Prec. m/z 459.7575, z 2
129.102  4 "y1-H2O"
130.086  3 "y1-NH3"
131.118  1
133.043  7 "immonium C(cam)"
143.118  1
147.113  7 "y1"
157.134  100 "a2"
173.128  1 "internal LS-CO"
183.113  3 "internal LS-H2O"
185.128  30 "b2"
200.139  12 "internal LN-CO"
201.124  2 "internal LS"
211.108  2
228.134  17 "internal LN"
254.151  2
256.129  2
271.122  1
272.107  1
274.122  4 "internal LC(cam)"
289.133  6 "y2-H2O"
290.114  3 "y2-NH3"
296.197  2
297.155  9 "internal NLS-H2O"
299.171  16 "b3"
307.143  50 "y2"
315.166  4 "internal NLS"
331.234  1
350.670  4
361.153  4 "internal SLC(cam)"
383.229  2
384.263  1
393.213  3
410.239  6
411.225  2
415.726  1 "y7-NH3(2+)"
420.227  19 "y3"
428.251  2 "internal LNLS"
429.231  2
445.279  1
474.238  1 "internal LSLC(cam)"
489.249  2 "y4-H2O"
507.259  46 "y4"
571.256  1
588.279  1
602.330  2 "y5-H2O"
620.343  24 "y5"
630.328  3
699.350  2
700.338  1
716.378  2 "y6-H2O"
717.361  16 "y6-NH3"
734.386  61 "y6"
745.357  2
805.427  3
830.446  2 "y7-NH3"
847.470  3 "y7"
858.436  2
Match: ALNLSLC(cam)K
Conf.: very high
Alternatives: none in contention
Modifications: carbamidomethylation on C7
Elemental formula: C39H71N11O12S
Monoisotopic mass: 917.5004 Da
Matched intensity: 90%
Cleavages seen: 7 of 7
Measured neutral mass: 917.500 Da
Order taken from the database: none

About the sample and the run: Recorded for this sample: run type: standard. Tandem mass spectra were obtained by HCD. Source: synthetic peptides.